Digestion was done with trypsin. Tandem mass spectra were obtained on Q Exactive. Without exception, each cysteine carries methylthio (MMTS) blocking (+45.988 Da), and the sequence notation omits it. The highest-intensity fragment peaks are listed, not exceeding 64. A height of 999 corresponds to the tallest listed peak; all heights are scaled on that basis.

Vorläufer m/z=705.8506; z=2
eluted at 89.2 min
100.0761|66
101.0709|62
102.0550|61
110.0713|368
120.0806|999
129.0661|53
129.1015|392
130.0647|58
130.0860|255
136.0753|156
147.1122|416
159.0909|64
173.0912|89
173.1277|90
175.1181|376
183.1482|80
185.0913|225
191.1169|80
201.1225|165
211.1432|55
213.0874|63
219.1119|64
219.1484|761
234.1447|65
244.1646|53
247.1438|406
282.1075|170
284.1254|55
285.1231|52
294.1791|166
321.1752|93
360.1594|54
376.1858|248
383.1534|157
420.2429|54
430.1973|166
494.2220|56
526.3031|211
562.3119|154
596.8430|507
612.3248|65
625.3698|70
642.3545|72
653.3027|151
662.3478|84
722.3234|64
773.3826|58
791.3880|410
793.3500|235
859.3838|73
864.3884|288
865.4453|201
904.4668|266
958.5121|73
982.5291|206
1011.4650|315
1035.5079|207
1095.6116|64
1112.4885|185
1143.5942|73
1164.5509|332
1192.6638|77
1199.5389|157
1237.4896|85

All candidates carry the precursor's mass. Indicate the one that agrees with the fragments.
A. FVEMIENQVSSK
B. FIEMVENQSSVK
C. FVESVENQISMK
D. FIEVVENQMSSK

Answer: A

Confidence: 99%
Fragment annotation:
Imm-Q 101.0709
Imm-E 102.0550
Imm-F 120.0806
y1-H2O 129.1015
y1-NH3 130.0860
y1 147.1122
a2 219.1484
y2 234.1447
b2 247.1438
y3 321.1752
int(VEM) 360.1594
b3 376.1858
y4 420.2429
y6 662.3478
y7-H2O 773.3826
y7 791.3880
y8 904.4668
y9 1035.5079
y10 1164.5509